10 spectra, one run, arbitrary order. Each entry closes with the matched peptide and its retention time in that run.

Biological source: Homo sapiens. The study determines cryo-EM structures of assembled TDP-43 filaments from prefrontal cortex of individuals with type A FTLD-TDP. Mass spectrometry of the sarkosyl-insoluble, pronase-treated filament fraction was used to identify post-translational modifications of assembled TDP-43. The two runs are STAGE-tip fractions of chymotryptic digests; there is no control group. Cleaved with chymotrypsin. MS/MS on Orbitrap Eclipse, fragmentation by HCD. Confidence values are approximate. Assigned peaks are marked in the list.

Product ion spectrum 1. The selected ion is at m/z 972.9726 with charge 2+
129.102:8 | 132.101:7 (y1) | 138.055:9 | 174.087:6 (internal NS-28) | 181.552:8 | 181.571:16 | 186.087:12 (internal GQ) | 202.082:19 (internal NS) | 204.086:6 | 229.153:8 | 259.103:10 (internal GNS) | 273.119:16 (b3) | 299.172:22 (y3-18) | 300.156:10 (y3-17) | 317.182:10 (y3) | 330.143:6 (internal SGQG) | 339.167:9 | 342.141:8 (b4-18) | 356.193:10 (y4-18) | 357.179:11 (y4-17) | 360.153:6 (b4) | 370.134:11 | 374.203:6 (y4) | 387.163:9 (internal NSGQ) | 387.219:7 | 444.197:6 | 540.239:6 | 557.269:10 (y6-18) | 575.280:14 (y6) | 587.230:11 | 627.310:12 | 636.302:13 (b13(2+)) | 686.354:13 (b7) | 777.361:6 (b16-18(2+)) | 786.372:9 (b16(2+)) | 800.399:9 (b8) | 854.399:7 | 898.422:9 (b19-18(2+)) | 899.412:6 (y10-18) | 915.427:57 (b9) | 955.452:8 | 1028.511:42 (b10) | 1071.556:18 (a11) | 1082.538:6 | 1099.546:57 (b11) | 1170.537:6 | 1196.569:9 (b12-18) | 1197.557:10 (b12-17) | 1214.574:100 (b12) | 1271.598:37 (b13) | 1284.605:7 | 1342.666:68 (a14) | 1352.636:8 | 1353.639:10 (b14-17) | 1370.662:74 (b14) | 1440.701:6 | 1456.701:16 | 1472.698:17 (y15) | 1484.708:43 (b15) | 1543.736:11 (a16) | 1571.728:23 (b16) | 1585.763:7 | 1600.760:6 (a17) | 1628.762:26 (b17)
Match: TGNSLGRNDLADGVNSGQGL 0.99
Elution time: 49.8 minutes

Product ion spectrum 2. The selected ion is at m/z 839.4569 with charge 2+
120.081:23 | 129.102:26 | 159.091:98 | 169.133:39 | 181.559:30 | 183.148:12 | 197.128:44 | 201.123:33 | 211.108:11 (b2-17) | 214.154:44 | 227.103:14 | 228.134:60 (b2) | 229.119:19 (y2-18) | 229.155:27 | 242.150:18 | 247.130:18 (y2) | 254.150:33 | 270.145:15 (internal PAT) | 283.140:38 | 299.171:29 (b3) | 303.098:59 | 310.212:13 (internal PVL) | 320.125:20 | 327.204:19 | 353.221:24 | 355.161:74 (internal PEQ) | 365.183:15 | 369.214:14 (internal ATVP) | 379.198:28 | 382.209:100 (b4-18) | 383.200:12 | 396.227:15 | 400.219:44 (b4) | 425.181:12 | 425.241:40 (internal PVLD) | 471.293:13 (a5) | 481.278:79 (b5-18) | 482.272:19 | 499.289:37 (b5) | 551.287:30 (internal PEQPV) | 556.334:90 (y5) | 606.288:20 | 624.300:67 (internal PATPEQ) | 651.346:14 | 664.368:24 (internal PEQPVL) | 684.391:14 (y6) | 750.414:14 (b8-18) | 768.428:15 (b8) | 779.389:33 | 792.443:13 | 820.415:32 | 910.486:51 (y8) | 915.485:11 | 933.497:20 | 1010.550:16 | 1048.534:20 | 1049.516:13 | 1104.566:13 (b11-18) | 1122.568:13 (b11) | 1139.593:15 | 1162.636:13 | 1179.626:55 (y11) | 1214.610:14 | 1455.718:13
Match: VQATVPATPEQPVLDL 0.99
Elution time: 85.6 minutes

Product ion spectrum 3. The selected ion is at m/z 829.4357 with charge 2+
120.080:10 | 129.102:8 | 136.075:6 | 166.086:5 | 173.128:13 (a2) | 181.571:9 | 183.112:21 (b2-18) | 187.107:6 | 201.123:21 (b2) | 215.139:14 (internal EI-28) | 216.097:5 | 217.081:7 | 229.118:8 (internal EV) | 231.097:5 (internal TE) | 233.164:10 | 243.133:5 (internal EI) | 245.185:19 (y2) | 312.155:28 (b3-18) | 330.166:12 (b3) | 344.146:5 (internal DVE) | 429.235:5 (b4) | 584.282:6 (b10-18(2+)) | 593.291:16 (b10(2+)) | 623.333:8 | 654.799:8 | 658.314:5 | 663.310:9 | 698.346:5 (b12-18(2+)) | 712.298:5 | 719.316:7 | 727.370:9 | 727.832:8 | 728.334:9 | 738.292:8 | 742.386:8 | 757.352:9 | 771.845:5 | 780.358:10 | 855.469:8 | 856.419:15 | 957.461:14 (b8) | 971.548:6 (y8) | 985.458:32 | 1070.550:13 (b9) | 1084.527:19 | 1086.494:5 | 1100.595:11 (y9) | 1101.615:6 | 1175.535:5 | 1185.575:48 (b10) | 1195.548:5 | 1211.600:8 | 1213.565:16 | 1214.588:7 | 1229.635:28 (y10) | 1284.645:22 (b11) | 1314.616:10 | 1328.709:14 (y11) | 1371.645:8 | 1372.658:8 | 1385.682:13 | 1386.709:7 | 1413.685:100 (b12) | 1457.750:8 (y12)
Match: VTEVEENRIDVEIL 0.99
Elution time: 77.9 minutes

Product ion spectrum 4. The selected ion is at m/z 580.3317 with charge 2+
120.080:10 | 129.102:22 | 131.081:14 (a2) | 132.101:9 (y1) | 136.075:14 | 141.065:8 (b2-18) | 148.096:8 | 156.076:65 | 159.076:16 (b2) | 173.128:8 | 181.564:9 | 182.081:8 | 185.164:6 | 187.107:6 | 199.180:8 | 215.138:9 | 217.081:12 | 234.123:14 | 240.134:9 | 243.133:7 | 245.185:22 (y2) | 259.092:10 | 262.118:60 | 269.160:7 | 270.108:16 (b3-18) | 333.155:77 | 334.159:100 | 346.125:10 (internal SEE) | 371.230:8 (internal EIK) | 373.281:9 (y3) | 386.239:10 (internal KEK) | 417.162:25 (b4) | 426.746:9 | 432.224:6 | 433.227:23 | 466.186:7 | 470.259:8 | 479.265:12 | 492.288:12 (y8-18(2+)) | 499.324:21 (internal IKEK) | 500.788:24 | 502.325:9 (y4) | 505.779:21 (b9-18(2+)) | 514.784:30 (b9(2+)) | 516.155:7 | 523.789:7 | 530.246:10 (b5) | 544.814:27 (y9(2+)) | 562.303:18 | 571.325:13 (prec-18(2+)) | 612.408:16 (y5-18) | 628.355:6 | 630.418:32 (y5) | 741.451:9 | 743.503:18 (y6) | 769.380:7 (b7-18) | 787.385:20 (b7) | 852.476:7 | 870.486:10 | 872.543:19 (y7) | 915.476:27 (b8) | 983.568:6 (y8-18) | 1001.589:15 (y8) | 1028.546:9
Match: ASEEIKEKLL 0.99
Elution time: 36.2 minutes

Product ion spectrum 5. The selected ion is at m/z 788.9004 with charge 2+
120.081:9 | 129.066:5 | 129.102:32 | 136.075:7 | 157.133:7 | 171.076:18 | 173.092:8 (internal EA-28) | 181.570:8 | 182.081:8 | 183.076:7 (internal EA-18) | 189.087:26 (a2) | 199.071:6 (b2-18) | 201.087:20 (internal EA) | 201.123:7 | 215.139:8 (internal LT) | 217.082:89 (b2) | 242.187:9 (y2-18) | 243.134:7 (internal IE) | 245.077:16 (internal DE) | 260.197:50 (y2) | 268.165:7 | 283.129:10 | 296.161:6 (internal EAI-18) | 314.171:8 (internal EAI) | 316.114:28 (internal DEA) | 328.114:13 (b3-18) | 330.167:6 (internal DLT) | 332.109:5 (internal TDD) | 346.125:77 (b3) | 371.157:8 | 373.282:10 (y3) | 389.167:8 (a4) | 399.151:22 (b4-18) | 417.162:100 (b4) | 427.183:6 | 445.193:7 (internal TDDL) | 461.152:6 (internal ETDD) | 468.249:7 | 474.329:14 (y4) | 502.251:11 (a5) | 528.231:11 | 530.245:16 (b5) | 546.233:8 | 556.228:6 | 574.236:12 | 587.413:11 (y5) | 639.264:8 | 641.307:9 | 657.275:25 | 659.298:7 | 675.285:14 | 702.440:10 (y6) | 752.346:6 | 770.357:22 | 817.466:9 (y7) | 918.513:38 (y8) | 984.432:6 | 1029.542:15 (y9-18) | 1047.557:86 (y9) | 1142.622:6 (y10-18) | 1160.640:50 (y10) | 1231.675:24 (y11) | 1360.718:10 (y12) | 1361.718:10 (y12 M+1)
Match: TDEAIETDDLTIKL 0.99
Elution time: 81.6 minutes

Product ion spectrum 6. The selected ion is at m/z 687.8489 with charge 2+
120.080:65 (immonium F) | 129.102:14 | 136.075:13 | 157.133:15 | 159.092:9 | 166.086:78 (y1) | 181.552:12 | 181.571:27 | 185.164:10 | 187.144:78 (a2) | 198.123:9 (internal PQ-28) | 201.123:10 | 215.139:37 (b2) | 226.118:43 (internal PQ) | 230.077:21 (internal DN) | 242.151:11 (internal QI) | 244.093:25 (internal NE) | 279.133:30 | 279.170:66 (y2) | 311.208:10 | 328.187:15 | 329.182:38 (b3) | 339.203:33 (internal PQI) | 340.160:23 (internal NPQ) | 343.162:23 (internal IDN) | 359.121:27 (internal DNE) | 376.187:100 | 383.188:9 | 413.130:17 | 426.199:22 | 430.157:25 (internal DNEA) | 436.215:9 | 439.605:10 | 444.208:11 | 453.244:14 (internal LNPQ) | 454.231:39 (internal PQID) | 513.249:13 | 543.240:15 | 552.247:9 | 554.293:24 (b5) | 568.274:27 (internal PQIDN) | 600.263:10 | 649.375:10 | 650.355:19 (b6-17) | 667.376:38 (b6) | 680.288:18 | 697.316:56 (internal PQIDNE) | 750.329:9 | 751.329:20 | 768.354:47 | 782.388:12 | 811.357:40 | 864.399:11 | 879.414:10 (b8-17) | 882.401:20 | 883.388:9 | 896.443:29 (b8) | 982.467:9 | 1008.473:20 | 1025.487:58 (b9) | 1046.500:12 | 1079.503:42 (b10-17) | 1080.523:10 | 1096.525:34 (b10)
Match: TLNPQIDNEALF 0.99
Elution time: 82.8 minutes

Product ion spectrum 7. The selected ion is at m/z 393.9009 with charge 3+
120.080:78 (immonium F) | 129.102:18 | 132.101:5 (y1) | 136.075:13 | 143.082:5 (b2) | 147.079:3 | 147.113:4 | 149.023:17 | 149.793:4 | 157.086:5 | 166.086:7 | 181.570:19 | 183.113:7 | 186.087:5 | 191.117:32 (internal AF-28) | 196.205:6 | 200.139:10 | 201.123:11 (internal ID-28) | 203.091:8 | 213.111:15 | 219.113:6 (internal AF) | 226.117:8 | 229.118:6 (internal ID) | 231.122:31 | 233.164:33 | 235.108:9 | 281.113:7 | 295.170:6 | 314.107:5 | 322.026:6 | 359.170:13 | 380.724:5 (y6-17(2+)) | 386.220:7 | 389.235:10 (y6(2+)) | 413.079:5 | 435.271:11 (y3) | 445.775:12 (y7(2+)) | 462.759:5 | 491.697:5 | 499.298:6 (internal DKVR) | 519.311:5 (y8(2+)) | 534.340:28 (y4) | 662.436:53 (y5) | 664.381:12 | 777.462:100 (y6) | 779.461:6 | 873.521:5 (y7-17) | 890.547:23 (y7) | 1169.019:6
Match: AAFIDKVRFL 0.99
Elution time: 78.8 minutes

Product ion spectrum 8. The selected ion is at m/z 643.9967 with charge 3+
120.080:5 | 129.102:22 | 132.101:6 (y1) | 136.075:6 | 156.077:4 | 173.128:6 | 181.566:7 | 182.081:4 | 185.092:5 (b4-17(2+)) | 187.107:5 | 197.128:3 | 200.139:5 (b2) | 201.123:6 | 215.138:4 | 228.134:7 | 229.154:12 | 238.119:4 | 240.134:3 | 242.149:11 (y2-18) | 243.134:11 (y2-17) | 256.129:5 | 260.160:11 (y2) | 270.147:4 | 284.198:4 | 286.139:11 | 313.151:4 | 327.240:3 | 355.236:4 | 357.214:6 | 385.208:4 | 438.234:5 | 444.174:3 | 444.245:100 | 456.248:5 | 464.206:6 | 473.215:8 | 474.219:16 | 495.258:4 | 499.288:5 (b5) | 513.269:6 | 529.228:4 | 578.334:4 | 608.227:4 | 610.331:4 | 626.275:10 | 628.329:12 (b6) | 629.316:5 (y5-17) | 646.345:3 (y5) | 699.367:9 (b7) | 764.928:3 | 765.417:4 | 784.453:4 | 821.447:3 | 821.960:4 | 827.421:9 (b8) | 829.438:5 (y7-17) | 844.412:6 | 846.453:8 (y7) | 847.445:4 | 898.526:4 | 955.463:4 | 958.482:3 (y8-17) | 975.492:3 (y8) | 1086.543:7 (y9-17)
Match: AKADLEAQQESLKEEQL 0.99
Elution time: 41.0 minutes

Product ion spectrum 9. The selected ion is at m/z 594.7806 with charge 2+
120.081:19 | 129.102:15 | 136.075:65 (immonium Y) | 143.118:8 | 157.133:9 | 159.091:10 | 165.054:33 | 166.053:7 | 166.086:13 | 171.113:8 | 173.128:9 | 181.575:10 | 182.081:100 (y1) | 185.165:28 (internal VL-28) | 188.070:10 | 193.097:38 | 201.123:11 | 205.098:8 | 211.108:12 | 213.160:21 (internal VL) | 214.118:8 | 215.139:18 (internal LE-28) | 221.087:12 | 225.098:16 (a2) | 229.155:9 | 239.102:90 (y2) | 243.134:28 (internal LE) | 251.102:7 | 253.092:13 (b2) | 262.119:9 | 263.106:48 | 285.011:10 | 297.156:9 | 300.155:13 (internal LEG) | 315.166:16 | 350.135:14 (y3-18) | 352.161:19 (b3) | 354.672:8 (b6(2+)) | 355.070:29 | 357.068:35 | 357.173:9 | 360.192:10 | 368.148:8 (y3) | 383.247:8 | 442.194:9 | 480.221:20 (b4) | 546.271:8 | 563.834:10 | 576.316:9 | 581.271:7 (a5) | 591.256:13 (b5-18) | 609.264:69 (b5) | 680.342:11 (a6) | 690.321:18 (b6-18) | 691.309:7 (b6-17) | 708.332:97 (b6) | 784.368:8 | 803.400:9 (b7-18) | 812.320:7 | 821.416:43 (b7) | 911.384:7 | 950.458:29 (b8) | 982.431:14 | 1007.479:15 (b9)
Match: DHVQEVLEGY 0.99
Elution time: 57.2 minutes

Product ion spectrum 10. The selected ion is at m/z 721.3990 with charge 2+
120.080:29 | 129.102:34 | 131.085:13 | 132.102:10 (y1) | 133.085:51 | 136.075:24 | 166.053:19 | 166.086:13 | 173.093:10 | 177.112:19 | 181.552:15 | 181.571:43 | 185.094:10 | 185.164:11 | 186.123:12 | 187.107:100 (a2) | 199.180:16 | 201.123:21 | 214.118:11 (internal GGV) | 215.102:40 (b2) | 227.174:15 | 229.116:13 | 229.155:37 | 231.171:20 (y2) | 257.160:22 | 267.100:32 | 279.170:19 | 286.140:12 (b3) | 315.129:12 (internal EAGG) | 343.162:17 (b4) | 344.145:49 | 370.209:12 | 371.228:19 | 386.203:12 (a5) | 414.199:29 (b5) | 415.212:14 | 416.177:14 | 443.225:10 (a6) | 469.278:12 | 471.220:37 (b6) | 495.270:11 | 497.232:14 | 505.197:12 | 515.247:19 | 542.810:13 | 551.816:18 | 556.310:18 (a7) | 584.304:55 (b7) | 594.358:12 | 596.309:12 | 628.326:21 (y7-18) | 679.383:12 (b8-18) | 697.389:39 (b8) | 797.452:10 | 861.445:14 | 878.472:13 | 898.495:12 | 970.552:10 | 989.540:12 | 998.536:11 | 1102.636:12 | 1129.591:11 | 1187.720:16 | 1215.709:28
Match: DVAGAGIIVTEAGGVL 0.99
Elution time: 94.3 minutes